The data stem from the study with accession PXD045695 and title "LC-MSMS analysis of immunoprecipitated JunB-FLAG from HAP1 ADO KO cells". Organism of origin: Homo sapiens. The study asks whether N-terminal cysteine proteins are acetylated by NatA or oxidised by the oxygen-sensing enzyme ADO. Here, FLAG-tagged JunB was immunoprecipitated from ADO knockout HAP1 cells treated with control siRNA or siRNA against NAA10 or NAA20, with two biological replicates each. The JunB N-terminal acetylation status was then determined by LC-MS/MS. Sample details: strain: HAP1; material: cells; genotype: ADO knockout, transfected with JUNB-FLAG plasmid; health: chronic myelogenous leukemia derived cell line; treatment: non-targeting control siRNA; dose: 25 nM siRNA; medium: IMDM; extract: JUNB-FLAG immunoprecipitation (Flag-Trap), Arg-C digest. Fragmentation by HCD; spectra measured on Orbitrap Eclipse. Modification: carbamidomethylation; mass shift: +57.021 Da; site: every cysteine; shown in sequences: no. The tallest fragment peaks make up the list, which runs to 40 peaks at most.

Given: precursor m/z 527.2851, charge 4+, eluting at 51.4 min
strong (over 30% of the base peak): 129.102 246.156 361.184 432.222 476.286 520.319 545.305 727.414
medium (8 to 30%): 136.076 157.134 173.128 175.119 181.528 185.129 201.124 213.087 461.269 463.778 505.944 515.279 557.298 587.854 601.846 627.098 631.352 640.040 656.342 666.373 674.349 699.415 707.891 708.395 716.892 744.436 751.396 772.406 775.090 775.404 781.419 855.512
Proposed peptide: GRELTGLKALYETELADAR
ID confidence: firm
Lower-ranked matches: none in contention
PTMs: none
Chemical formula: C91H152N26O31
Theoretical neutral mass: 2105.1117 Da
Mass error: -0.2 ppm
Explained intensity: 78%
Cleavages seen: 13 of 18
Species: Homo sapiens
Residues the ladder does not order: G1-T5, G6-L7
Assigned peaks:
mz,ion
136.076,Imm-Y
157.134,internal AL-28
175.119,y1
185.129,internal AL
246.156,y2
361.184,y3
432.222,y4
463.778,b9^2
476.286,internal KALY
520.319,b10^2
545.305,y5
557.298,b5
601.846,b11^2
656.342,y6-18
666.373,b12^2
674.349,y6
699.415,a7
707.891,b13-18^2
708.395,b13-18^2 iso1
716.892,b13^2
727.414,b7
772.406,b14-18^2
775.404,y7
781.419,b14^2
855.512,b8